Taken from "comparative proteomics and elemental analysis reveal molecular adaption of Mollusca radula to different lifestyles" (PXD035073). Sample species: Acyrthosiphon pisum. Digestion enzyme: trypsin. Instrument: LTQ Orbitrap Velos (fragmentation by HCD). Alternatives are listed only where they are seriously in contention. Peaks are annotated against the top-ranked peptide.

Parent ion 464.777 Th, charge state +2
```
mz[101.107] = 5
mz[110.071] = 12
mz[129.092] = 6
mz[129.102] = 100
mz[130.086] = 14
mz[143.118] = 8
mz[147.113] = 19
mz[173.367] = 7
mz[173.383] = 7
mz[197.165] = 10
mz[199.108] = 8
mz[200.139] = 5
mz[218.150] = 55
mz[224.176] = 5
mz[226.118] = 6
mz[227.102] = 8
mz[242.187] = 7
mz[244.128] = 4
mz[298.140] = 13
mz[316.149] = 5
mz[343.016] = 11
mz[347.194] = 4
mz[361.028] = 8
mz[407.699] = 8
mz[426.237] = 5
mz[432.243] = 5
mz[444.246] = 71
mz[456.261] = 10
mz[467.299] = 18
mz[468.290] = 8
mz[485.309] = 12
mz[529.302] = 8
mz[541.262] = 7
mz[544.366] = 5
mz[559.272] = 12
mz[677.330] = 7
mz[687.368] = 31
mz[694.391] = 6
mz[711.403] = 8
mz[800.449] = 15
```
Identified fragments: 101.107 a1, 129.102 y1-H2O, 130.086 y1-NH3, 147.113 y1, 199.108 int. PE-CO, 200.139 y2-H2O, 218.150 y2, 224.176 b2-H2O, 227.102 int. PE, 242.187 b2, 244.128 int. KD, 298.140 int. PEA, 347.194 y3, 426.237 y4-H2O, 444.246 y4, 456.261 precursor-NH3++, 467.299 b4-H2O, 485.309 b4, 541.262 y5-H2O, 559.272 y5, 687.368 y6, 711.403 b6, 800.449 y7
Plausible peptides:
#1 KIKDPEAK | 0.99
Mods: none | Chemical formula: C41H73N11O13 | Share of listed intensity explained: 77% | Source protein: Calreticulin (A0A8R1W400) | Order not fixed by the main ion series: none